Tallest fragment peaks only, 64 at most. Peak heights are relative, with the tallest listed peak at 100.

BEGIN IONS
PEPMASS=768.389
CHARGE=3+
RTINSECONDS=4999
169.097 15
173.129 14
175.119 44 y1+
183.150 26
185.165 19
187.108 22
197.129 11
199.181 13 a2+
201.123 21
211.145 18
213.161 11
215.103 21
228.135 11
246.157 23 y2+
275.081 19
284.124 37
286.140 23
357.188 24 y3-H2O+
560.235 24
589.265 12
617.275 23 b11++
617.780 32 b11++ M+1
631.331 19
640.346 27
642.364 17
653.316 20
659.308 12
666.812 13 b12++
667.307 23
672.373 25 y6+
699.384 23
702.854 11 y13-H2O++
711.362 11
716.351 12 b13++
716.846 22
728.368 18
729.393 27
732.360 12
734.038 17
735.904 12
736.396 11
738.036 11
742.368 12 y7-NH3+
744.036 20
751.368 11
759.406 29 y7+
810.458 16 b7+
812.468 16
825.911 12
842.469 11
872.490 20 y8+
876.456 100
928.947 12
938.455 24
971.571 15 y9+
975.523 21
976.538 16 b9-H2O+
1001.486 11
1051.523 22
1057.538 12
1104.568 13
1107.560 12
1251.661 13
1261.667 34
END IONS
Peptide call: LLSRPQDALEGVVLSPSLEAR + an iron(III) ion in place of three protons (+52.911 Da) (site open) 0.40

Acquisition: The sample was prepared from Homo sapiens. The sample: treatment: vehicle (DMSO); time: 7 h; method: label-free. Peptides were generated by digestion with trypsin. For these spectra the fragmentation method was HCD.